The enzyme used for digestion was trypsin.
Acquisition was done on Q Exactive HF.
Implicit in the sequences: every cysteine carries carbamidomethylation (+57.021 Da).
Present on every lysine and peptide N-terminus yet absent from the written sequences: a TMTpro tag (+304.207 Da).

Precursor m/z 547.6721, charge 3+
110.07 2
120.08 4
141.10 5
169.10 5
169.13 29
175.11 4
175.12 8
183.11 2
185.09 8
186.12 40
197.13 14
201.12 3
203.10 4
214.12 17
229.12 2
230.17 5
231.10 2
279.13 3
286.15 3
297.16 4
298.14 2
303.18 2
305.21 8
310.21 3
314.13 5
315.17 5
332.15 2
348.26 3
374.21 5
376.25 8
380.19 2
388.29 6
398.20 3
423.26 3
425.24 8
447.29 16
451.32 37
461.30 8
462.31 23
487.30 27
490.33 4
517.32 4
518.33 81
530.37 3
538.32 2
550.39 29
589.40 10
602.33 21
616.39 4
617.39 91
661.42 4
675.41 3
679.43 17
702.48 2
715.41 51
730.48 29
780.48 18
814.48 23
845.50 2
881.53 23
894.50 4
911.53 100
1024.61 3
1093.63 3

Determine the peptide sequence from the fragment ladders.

Neutral precursor mass: 1639.994 Da, from m/z 547.6721 at charge 3+.

Series: y; read from: C-terminus; start: water plus a proton (19.018):
y1 175.12: +156.10 = R
y2 303.18: +128.06 = Q
y3 374.21: +71.03 = A
y4 487.30: +113.09 = L/I
y5 602.33: +115.03 = D
y6 715.41: +113.08 = L/I
y7 814.48: +99.07 = V
y8 911.53: +97.05 = P
y9 1024.61: +113.08 = L/I
How far from the last y ion to MH+? 616.39 = a mass that would fit R + R, after taking off the terminal +304.21

We read the b series from the N-terminus, starting from a proton (1.007):
b1 376.25: +375.24 = A with the terminal +304.21
b2 447.29: +71.04 = A
b3 518.33: +71.04 = A
b4 617.39: +99.06 = V
b5 730.48: +113.09 = L/I

This spectrum was matched to AAAVLPVLDLAQR, which has a computed mass of 1639.995 Da. The masses do not tell L from I, so that choice is not read from the ladders.

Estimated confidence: almost certain
Annotated peaks: int. PV-CO 169.13, y1 175.12, int. PV 197.13, int. LD-CO 201.12, int. LD 229.12, y2-NH3 286.15, y2 303.18, tag ion 305.21, int. VLP 310.21, a1 348.26, y3 374.21, b1 376.25, int. PVLD 425.24, b2 447.29, y4 487.30, a3 490.33, b3 518.33, int. PVLDL 538.32, a4 589.40, y5 602.33, b4 617.39, a5 702.48, y6 715.41, b5 730.48, y7 814.48, y8-NH3 894.50, y8 911.53, y9 1024.61